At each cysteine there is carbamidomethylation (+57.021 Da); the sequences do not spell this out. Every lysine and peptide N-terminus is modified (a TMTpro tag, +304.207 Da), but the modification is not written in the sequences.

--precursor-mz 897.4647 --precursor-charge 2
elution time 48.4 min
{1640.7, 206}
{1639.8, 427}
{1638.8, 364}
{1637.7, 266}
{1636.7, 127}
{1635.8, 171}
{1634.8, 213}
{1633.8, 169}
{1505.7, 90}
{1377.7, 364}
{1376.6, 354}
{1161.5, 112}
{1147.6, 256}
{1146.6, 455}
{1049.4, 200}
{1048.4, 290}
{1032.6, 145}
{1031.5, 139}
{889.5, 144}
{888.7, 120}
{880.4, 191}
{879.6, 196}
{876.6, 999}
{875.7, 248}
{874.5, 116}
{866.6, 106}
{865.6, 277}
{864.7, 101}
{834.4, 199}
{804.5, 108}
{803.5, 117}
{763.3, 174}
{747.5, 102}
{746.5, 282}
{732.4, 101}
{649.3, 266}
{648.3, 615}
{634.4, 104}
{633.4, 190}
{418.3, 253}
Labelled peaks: b1 or y3 = 418.3, b3 = 633.4, b3 M+1 = 634.4, y5 = 648.3, y5 M+1 = 649.3, b4 = 746.5, b4 M+1 = 747.5, y6 = 763.3, b5 = 803.5, prec-18^2 = 888.7, b7 = 1031.5, y9 = 1048.4, y9 M+1 = 1049.4, b8 = 1146.6, b8 M+1 = 1147.6, y10 = 1161.5, y12 = 1376.6, y12 M+1 = 1377.7, b11 = 1505.7
Proposed peptide: LSQIGVEN(+0.98)TEENR
Reliability: confident, 98%
Modified residues: deamidation on N8
Elemental formula: C68[13C]7H125N19[15N]2O29
Monoisotopic mass: 1792.9128 Da
Share of listed intensity explained: 48%
Bonds covered: 7 of 12
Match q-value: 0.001
Source protein: Fructose-bisphosphate aldolase C (ALDOC, P09972)
Location: 44-56
Species: Homo sapiens
Measured neutral mass: 1792.915 Da
Residues the ladder does not order: S2-Q3, V6-E7, T9-E11, N12-R13

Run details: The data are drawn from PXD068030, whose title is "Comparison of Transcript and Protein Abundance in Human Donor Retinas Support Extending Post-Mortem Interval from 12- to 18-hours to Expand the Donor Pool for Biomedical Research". Sample organism: Homo sapiens. Cleavage enzyme: trypsin. Note that the data were acquired on Orbitrap Eclipse with CID fragmentation. The fragment scans are low resolution (about ±0.5 m/z).